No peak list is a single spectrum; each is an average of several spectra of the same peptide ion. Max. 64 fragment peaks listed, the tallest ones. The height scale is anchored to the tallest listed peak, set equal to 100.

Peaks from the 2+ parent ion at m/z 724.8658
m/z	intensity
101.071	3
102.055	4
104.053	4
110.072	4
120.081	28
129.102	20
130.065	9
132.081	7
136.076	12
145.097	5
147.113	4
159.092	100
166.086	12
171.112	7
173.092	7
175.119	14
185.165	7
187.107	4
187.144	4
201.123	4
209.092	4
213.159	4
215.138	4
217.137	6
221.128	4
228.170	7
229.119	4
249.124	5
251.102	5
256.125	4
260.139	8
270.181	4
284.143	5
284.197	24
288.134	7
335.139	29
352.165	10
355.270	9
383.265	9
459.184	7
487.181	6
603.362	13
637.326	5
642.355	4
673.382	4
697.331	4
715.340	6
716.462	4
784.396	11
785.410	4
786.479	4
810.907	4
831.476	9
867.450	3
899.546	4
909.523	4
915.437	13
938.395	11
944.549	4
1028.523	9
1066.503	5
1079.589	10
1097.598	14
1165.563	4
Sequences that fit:
1) TATFLMFVEYAR (very high)
Modified residues: none | Intensity explained: 21% | From protein: Transketolase 2 (tktB, P33570) | Protein positions: 430-441 | Organism: Escherichia coli
Annotation:
175.12,y1
637.33,y5
784.40,y6
915.44,y7
1028.52,y8
173.09,b2
256.13,b3-H2O
145.10,a2
102.06,E immonium
104.05,M immonium
120.08,F immonium
136.08,Y immonium
785.41,y6 iso1

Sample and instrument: Sample origin: Escherichia coli. Peptide fragmentation: HCD.